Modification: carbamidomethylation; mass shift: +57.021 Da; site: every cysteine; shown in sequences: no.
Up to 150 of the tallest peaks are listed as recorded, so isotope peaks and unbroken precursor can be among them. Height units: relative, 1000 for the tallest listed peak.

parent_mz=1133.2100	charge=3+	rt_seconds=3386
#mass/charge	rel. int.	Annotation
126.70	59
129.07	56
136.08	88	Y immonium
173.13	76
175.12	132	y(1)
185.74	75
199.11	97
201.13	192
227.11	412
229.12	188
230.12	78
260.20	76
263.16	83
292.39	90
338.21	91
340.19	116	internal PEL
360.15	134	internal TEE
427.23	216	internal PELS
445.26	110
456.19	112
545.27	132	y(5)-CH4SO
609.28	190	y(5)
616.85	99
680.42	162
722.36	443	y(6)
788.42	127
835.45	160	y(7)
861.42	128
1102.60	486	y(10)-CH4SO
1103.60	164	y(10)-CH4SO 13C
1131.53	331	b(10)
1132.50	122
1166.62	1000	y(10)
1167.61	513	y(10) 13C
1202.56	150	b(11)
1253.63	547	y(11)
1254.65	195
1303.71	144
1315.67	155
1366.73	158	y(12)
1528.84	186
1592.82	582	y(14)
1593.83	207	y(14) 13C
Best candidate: SSQTGEWQNIAIMTEEPELSPAYLISEAM[Oxidation]R - 90%
Mods: oxidation on M29; Chemical formula: C146H229N37O52S2; Calculated mass: 3396.5854 Da; Protein match: Glucose-fructose oxidoreductase domain-containing protein 1 (GFOD1, Q9NXC2); Residues: 353-382; Species: Homo sapiens; Observed mass: 3396.608 Da

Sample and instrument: Sample: Homo sapiens. Proteolysis was carried out with trypsin. Peptides were fragmented with HCD.